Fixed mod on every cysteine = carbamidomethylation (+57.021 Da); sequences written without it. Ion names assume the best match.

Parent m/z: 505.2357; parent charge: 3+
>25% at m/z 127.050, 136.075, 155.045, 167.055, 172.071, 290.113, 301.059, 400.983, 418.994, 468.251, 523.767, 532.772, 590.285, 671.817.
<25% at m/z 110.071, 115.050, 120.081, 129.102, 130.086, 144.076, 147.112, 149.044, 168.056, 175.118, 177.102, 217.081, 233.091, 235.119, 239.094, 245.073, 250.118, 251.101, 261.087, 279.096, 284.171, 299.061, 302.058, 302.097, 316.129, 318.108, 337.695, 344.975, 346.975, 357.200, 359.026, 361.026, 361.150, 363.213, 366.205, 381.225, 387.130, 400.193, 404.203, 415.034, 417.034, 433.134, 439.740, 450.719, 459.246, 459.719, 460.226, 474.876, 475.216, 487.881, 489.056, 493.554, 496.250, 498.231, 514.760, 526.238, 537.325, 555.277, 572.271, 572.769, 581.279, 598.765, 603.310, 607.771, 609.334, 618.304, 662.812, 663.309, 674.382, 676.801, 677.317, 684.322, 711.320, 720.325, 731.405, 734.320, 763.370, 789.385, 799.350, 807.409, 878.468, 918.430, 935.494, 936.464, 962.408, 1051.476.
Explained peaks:
- y1, 147.112
- y2, 284.171
- y3, 381.225
- y4, 537.325
- y5, 674.382
- y5++, 337.695
- y6, 731.405
- y6++, 366.205
- y7, 878.468
- y7++, 439.740
- y8, 935.494
- y8++, 468.251
- y9++, 532.772
- y10++, 590.285
- y11++, 671.817
- b2, 172.071
- y1-H2O, 129.102
- y1-NH3, 130.086
- y3-H2O, 363.213
- y9-H2O++, 523.767
- y10-H2O++, 581.279
- y11-H2O++, 662.812
- y11-NH3++, 663.309
- y12-NH3++, 720.325
- b2-NH3, 155.045
- b3-NH3, 318.108
- b4-NH3, 433.134
- a2, 144.076
- internal-PH, 235.119
- internal-YD-CO, 251.101
- internal-YD, 279.096
- internal-DEG, 302.097
- H immonium, 110.071
- F immonium, 120.081
- Y immonium, 136.075
Putative peptide: GNYDEGFGHRPHK - 0.99
Mods: none; Chemical formula: C66H92N22O20; Monoisotopic mass: 1512.6858 Da; Precursor mass error: -0.4 ppm; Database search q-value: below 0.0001

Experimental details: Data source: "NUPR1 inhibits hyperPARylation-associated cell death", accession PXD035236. Sample organism: Homo sapiens. Conditions of this sample: strain: MiaPaCa-2; material: cell lysate immunoprecipitate; genotype: Flag-NUPR1 overexpression; treatment: glucose starvation; time: 24 h; extract: anti-Flag immunoprecipitation. The protein sample was treated with trypsin for digestion. Acquisition: HCD on Q Exactive Plus.